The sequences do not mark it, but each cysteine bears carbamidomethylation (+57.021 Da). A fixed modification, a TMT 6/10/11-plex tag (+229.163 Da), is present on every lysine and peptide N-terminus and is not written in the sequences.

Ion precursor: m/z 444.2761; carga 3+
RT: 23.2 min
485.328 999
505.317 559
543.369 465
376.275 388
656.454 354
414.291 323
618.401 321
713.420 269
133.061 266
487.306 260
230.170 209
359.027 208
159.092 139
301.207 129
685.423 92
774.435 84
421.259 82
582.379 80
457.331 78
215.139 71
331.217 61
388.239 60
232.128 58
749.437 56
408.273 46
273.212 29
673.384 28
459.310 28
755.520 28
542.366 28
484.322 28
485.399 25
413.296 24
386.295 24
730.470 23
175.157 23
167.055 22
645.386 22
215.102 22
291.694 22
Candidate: ALAPMLEK - firm
Bond coverage: 7 of 7 | Precursor neutral mass: 1329.806 Da
Annotation: 485.328 b3, 505.317 y2, 376.275 y1, 414.291 b2, 618.401 y3, 713.420 b5, 487.306 y2-18, 230.170 cleaved tag, 301.207 b1, 685.423 a5, 582.379 b4, 457.331 a3, 749.437 y4, 273.212 a1, 386.295 a2

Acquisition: The sample was obtained from Qipengyuania flava. Experimental condition: strain: 21-3; genome: CP032228; material: cells; genotype: wild type; medium: 2216E marine broth in artificial seawater. The protein sample was treated with trypsin for digestion. The peptide ions were fragmented by HCD; the mass spectrometer was Q Exactive Plus.